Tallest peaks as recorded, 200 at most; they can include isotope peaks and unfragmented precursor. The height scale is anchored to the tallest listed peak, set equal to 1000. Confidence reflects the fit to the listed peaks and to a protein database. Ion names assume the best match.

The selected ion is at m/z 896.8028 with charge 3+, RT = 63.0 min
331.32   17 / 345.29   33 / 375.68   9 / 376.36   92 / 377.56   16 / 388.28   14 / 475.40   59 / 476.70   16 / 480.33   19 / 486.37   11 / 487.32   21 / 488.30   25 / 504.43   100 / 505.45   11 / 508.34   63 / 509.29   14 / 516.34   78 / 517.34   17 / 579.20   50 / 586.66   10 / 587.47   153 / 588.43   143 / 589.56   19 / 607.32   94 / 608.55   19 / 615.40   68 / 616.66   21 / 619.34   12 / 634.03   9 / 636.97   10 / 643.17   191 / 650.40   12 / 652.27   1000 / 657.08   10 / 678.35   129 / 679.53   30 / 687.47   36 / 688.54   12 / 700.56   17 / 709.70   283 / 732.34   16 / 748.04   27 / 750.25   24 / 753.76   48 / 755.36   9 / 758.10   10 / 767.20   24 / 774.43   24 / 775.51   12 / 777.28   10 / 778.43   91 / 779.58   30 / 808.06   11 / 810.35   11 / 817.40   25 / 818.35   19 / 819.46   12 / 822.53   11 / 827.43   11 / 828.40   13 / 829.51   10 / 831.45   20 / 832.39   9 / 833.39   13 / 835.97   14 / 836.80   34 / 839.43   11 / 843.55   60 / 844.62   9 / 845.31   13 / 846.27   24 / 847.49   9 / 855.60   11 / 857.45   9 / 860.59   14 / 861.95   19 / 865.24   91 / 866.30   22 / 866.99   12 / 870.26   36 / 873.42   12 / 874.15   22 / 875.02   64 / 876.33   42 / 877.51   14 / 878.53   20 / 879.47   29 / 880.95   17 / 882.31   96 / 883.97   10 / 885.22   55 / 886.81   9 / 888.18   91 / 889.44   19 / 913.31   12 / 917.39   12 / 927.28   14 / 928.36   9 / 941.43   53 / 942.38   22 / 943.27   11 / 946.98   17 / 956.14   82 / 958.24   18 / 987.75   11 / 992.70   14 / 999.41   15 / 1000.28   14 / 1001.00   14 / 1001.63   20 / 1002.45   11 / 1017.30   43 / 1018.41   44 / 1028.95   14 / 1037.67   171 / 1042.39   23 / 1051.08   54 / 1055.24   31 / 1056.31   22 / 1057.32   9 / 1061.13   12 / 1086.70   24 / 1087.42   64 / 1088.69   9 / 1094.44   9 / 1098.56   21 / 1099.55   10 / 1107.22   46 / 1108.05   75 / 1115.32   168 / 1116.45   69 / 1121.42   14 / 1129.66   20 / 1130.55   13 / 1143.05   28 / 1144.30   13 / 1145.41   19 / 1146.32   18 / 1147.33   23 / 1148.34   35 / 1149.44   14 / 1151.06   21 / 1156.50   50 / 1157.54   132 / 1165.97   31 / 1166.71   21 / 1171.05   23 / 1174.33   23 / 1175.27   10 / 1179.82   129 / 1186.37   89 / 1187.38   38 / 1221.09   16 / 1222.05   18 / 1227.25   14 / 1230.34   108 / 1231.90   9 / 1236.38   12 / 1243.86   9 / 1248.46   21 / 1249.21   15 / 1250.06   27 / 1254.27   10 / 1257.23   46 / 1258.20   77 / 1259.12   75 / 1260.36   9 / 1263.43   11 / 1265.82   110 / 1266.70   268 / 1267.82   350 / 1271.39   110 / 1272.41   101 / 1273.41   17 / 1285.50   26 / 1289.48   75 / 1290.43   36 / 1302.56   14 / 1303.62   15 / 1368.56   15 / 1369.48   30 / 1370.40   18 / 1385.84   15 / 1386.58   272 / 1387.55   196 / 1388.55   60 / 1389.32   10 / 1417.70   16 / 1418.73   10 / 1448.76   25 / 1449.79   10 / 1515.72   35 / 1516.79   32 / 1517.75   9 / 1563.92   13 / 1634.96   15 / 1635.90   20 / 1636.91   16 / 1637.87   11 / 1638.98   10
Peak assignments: 376.36: y1 +K[+229.1629], 475.40: y2 +V, 687.47: y4 +VL, 774.43: y5 +S, 652.27: y10^2, 709.70: y11^2 +D, 817.40: y13^2 +TD, 956.14: y15^2 +YN, 1037.67: y16^2 +Y, 1151.06: y18^2 +QV, 1179.82: y19^2 +G, 516.34: b3 +[+229.1629]-TGQ, 615.40: b4 +V, 778.43: b5 +Y, 941.43: b6 +Y, 1156.50: b8 +NT, 1271.39: b9 +D, 1386.58: b10 +D, 1001.63: b16^2, 1051.08: b17^2 +V, 1157.54: b19^2 +LV, 488.30: a3, 587.47: y9^2 or a4, 643.17: y10-H2O^2 or y10-NH3^2, 377.56: y1 isotope, 517.34: b3 isotope, 688.54: y4 isotope, 775.51: y5 isotope, 779.58: b5 isotope, 942.38: b6 isotope, 1272.41: b9 isotope, 1387.55: b10 isotope
Ranking: {"[+229.1629]-TGQVYYNTDDEREGGSVLVK[+229.1629]": "high, 99%"}
Mods: a TMT 6/10/11-plex tag on the N-terminus and a TMT 6/10/11-plex tag on K20; Elemental formula: C111[13C]8H188N28[15N]2O40; Theoretical neutral mass: 2687.3808 Da; Precursor error: +2.1 ppm; Backbone bonds with an ion: 15 of 19; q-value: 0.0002; From protein: Grainyhead-like protein 2 homolog (GRHL2, Q6ISB3); Residues: 493-512; Protein's organism: Homo sapiens; Neutral mass: 2687.387 Da

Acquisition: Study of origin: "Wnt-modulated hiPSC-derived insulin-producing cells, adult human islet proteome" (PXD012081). Organism(s): Homo sapiens. The sample: run type: fraction series; material: hiPSC-derived pancreatic endocrine cells and adult pancreatic islets (mixed in TMT pool); extract: basic pH reversed-phase peptide fraction. Proteolytic enzyme: trypsin. MS instrument: Orbitrap Fusion | fragmentation: CID. The fragment scans are low resolution (about ±0.5 m/z).